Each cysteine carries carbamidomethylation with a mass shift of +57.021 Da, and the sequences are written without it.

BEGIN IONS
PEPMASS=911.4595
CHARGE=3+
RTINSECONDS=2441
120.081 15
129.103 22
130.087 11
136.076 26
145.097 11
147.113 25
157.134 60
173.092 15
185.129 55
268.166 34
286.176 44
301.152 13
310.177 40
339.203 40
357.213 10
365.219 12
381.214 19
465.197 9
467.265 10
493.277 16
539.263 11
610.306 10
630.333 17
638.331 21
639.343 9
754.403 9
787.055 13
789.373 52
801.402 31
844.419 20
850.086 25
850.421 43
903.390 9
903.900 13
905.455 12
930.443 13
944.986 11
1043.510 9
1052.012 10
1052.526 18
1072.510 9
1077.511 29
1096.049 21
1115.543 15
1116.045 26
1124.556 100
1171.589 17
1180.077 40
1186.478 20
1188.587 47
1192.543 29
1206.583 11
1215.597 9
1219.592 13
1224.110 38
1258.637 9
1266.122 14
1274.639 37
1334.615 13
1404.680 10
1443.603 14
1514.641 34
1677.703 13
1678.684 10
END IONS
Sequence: ALTAQGSSELRVDLVDFEGNHQFAK
Confidence: confident, 99%
Precursor mass error: +0.0 ppm
Explained intensity: 70%
Fragment annotation: 120.081 imm. F; 129.103 y1-H2O; 130.087 y1-NH3; 145.097 int. TA-CO; 147.113 y1; 157.134 a2; 173.092 int. TA; 185.129 b2; 268.166 b3-H2O; 286.176 b3; 301.152 int. TAQ; 339.203 b4-H2O; 357.213 b4; 365.219 y3; 467.265 b5-H2O; 493.277 y4; 539.263 y9++; 630.333 y5; 801.402 y7; 850.086 y23+++; 850.421 y23+++ M+1; 905.455 precursor-H2O+++; 930.443 y8; 1043.510 b20-NH3++; 1052.012 b20++; 1052.526 y18++; 1077.511 y9; 1096.049 y19++; 1115.543 y20-H2O++; 1116.045 y20-NH3++; 1124.556 y20++; 1180.077 y21-NH3++; 1188.587 y21++; 1192.543 y10; 1215.597 y22-NH3++; 1224.110 y22++; 1266.122 y23-NH3++; 1274.639 y23++; 1404.680 y12
Looks chimeric with: MDGSVDFYRDWAAYK/2 at m/z 912.41, with 310.177 y2; 381.214 y3; 638.331 y5; 1186.478 b10; 1219.592 y9; 1334.615 y10; 1443.603 b12; 1514.641 b13; 1677.703 b14

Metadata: Organism(s): Homo sapiens. The method of fragmentation was HCD.